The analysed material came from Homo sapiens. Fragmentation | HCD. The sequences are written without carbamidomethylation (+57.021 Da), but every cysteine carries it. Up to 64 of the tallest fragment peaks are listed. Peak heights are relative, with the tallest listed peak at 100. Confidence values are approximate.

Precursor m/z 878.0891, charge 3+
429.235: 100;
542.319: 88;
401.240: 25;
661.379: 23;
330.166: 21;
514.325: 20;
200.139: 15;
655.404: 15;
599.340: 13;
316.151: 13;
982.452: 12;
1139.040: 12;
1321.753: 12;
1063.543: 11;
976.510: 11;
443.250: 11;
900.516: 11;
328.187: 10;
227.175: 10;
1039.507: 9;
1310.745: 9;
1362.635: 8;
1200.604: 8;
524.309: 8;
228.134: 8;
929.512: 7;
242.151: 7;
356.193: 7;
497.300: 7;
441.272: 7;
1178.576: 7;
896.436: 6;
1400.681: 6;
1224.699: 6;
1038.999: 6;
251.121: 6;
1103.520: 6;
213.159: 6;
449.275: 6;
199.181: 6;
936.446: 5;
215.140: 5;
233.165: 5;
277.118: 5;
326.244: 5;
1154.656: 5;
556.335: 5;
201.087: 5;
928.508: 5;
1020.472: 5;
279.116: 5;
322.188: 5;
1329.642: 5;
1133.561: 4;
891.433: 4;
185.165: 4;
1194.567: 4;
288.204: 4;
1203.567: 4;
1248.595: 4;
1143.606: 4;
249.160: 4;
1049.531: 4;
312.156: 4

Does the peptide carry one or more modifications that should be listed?
None to report.

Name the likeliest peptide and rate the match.
NLQAELGDYDLAEHSPELVSEFR
Est. probability: 99%

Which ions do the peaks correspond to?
{"200.139": "a2", "228.134": "b2", "322.188": "y2", "356.193": "b3", "896.436": "y15(2+)", "976.510": "y8", "982.452": "y17(2+)", "1038.999": "y18(2+)", "1039.507": "y18(2+) isotope", "1063.543": "y9", "1103.520": "y19(2+)", "1139.040": "y20(2+)", "1200.604": "y10", "1329.642": "y11", "1400.681": "y12"}

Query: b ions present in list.
b2 and b3.